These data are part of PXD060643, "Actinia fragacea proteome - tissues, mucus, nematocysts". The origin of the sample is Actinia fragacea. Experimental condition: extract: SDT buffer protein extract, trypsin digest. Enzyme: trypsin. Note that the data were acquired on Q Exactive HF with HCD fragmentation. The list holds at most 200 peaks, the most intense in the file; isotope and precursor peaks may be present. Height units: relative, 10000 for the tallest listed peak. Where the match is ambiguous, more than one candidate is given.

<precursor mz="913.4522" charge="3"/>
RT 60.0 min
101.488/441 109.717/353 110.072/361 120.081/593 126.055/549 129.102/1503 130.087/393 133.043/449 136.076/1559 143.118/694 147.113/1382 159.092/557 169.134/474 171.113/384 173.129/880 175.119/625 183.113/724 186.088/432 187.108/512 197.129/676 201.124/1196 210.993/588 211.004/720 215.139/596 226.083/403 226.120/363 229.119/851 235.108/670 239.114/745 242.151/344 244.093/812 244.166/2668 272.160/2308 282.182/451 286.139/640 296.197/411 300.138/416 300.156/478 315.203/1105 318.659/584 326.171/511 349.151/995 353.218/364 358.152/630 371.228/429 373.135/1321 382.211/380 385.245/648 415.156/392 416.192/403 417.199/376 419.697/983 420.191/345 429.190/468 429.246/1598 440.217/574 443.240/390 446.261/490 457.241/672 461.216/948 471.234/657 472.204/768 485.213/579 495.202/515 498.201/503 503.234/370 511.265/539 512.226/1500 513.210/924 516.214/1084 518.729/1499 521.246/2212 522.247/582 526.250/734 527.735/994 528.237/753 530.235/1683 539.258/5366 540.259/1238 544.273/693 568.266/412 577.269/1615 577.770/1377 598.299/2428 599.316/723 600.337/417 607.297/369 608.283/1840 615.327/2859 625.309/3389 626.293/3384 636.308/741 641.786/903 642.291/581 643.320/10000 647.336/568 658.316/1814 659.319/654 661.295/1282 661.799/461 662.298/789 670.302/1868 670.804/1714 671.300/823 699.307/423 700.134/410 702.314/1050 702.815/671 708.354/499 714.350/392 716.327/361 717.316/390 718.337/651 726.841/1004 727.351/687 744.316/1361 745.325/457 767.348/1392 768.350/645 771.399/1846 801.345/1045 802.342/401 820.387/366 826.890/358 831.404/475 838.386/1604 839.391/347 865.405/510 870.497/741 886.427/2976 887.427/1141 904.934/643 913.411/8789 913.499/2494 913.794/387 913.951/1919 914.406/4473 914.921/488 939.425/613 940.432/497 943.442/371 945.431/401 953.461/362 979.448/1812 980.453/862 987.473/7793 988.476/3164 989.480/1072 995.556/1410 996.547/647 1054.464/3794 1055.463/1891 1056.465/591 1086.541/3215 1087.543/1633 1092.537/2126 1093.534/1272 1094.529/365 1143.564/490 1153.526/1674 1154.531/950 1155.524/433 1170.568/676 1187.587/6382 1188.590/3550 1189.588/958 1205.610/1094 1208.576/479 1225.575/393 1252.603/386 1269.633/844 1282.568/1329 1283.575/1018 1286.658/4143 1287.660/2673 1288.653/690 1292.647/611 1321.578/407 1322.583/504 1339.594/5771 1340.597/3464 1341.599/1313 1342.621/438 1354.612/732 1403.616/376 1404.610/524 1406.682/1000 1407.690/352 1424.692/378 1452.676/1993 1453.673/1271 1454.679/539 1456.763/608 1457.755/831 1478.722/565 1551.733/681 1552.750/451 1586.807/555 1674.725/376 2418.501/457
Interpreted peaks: 147.113 is y(1) +K, 244.166 is y(2) +P, 315.203 is y(3) +A, 429.246 is y(4) +N, 544.273 is y(5) +D, 658.316 is y(6) +N, 771.399 is y(7) +I, 886.427 is y(8) +D, 987.473 is y(9) +T, 1086.541 is y(10) +V, 1187.587 is y(11) +T, 1286.658 is y(12) +V, 1456.763 is y(14) +GI, 239.114 is b(2) +HT, 539.258 is b(6), 636.308 is b(7) +P, 318.659 is b(7)²⁺, 767.348 is b(8) +M, 838.386 is b(9) +A, 419.697 is b(9)²⁺, 939.425 is b(10) +T, 1054.464 is b(11) +D, 527.735 is b(11)²⁺, 1153.526 is b(12) +V, 577.269 is b(12)²⁺, 1282.568 is b(13) +E, 641.786 is b(13)²⁺, 1339.594 is b(14) +G, 670.302 is b(14)²⁺, 1452.676 is b(15) +I, 726.841 is b(15)²⁺, 1551.733 is b(16) +V, 129.102 is y(1)-H2O, 130.087 is y(1)-NH3, 1170.568 is y(11)-NH3, 1269.633 is y(12)-NH3, 521.246 is b(6)-H2O, 820.387 is b(9)-H2O, 461.216 is b(10)-H2O²⁺, 518.729 is b(11)-H2O²⁺, 568.266 is b(12)-H2O²⁺, 1321.578 is b(14)-H2O, 661.295 is b(14)-H2O²⁺, 511.265 is a(6), 1424.692 is a(15), 143.118 is internal GI-CO, 169.134 is internal VP-CO, 171.113 is internal GI, 173.129 is internal VT-CO, 183.113 is internal VT-H2O, 186.088 is internal NA, 187.108 is internal SV, 197.129 is internal VP, 201.124 is internal VT, 229.119 is internal VE, 286.139 is internal VEG, 300.138 is internal PMA, 300.156 is internal EGI, 371.228 is internal GIVT, 415.156 is internal NDNA, 417.199 is internal TVTD, 516.214 is internal PMATD, 110.072 is imm H, 522.247 is b(6)-H2O+i, 528.237 is b(11)²⁺+i, 540.259 is b(6)+i, 577.770 is b(12)²⁺+i, 642.291 is b(13)²⁺+i, 659.319 is y(6)+i, 661.799 is b(14)-H2O²⁺+i, 670.804 is b(14)²⁺+i, 671.300 is b(14)²⁺+2i, 768.350 is b(8)+i, 839.391 is b(9)+i, 887.427 is y(8)+i, 940.432 is b(10)+i, 988.476 is y(9)+i, 989.480 is y(9)+2i, 1055.463 is b(11)+i, 1056.465 is b(11)+2i, 1087.543 is y(10)+i, 1154.531 is b(12)+i, 1188.590 is y(11)+i, 1189.588 is y(11)+2i, 1283.575 is b(13)+i, 1287.660 is y(12)+i, 1288.653 is y(12)+2i, 1322.583 is b(14)-H2O+i, 1340.597 is b(14)+i, 1341.599 is b(14)+2i, 1453.673 is b(15)+i, 1454.679 is b(15)+2i, 1457.755 is y(14)+i
Suggested sequence: HTGGSVPMATDVEGIVTVTDINDNAPK
Conf.: 99%
Other contenders: nothing close
Chemical formula: C115H188N32O43S
Theoretical neutral mass: 2737.3229 Da
Precursor mass error: +4.3 ppm
Matched intensity: 55%
Bond coverage: 22 of 26
Source protein: Protocadherin-like protein (LOC116305383, A0A6P8IZC5)
Location: 1062-1088
Order not shown by the fragments: H1-T2, G3-V6